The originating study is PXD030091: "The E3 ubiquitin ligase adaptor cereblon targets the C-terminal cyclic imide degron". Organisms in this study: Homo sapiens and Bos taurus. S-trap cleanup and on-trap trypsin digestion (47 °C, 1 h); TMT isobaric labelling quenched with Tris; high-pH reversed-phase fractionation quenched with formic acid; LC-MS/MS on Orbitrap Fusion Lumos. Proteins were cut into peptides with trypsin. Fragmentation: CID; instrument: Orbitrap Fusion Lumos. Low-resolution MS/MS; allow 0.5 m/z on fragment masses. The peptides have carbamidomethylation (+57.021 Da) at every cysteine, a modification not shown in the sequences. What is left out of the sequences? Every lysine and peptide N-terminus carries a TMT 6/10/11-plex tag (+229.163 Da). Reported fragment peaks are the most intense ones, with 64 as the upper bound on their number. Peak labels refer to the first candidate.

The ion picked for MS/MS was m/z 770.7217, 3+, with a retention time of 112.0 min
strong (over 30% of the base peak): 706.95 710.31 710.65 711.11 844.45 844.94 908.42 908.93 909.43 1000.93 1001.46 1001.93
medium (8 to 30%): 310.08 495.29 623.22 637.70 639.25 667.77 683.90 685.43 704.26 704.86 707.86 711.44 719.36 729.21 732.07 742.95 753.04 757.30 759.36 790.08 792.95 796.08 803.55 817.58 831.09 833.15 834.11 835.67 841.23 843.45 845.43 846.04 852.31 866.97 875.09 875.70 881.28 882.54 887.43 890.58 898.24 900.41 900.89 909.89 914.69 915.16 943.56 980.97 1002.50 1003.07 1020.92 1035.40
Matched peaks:
310.08	y2
495.29	y4
623.22	y5
706.95	b11²⁺
843.45	b6
844.94	b14²⁺
898.24	y8
908.93	b15²⁺
1001.46	b17²⁺
1035.40	y9
Peptide call: VLSGAWVGFEHAGFQGQQY 40%
Neutral mass: 2309.143 Da